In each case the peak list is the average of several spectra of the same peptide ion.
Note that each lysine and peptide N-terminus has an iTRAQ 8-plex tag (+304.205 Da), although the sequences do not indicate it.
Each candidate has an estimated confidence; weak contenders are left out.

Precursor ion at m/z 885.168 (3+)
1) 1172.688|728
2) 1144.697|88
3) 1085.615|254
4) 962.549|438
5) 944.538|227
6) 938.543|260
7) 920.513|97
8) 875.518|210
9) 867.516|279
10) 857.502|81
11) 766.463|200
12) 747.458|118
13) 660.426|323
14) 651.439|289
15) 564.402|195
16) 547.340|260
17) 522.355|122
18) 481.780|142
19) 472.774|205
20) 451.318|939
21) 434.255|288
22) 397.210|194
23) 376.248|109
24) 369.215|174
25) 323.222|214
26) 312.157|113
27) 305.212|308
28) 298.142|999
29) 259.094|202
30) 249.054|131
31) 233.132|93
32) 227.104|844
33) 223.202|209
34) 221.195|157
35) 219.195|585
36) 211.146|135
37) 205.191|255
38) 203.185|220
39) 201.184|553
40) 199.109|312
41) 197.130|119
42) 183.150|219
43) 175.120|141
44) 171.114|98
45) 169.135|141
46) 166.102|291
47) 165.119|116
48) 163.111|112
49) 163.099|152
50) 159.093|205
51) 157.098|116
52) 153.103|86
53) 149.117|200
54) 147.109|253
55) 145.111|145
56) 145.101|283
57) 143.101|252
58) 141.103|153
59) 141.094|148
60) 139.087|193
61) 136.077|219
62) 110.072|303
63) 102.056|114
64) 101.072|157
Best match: ELLSQSPLPEAVFATDSLK, 0.99
Modified residues: only the fixed ones
Elemental formula: C106[13C]14H197N27[15N]2O37
Matched intensity: 44%
Bonds covered: 14 of 18
Peak identities: 101.07 imm(Q), 102.06 imm(E), 298.14 int PEA, 305.21 whole tag, 397.21 int PEAV, 434.26 b1, 451.32 y1, 547.34 b2, 564.40 y2, 651.44 y3, 660.43 b3, 747.46 b4, 766.46 y4, 857.50 b5-H2O, 867.52 y5, 875.52 b5, 938.54 y6, 944.54 b6-H2O, 962.55 b6, 1085.62 y7, 1144.70 a8, 1172.69 b8

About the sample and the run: The sample was sourced from Escherichia coli. For these spectra the fragmentation method was HCD.